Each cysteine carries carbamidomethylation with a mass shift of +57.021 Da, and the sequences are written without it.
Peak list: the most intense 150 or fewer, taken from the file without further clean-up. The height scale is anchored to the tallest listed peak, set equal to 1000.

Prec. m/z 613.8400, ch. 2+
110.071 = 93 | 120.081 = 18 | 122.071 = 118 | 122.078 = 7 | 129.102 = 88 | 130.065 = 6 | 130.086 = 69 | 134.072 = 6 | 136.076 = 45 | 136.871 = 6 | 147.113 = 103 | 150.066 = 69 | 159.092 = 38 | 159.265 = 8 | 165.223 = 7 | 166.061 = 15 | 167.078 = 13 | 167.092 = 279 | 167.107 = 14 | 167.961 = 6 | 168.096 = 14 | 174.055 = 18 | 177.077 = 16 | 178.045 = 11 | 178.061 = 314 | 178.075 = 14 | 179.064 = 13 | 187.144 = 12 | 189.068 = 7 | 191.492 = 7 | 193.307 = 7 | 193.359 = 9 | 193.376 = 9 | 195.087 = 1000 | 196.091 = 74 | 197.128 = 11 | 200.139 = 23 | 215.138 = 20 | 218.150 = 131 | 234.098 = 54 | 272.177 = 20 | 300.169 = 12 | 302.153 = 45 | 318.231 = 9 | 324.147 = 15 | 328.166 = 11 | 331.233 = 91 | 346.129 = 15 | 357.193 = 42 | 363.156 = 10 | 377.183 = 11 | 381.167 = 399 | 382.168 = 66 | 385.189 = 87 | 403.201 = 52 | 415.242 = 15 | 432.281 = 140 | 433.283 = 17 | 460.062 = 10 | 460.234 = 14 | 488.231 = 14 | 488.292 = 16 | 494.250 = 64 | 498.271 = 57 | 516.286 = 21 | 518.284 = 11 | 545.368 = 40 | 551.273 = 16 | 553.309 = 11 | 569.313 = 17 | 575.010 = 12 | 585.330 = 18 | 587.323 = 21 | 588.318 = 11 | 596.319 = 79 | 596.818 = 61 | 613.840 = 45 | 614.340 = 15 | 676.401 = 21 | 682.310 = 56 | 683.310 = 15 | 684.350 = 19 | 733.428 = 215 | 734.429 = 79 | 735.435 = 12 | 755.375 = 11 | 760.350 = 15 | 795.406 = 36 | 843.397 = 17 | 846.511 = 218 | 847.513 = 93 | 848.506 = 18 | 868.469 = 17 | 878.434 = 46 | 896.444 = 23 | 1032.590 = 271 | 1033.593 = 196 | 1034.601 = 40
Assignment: GHWLGMITLAK
Confidence: 99%
Mass error: +1.1 ppm
Matched intensity: 76%
Cleavages seen: 10 of 10
Taxon: Homo sapiens
Precursor neutral mass: 1225.665 Da
Order taken from the database: none
Annotation:
195.09 b_2
381.17 b_3
167.09 a_2
1032.59 y_9
846.51 y_8
733.43 y_7
1033.59 y_9 M+1
432.28 y_4
218.15 y_2
147.11 y_1
847.51 y_8 M+1
110.07 Imm-H
331.23 y_3
129.10 y_1-H2O
734.43 y_7 M+1
196.09 b_2 M+1
130.09 y_1-NH3
382.17 b_3 M+1
494.25 b_4
682.31 b_6
403.20 internal GMIT
878.43 b_8-H2O
613.84 precursor++
302.15 internal LGM
357.19 internal WLG
545.37 y_5
1034.60 y_9 M+2
159.09 Imm-W
200.14 y_2-H2O
896.44 b_8
676.40 y_6
215.14 internal IT
272.18 internal WL-CO
585.33 y_10++
433.28 y_4 M+1
177.08 b_2-H2O
551.27 b_5
614.34 precursor++ M+1
324.15 internal HW
683.31 b_6 M+1
415.24 y_8-NH3++
488.23 internal WLGM
168.10 a_2 M+1
300.17 internal WL
735.44 y_7 M+2
187.14 internal IT-CO
197.13 internal IT-H2O
363.16 b_3-H2O
189.07 internal GM

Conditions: The biological material was derived from Homo sapiens. Precursor fragmentation: HCD.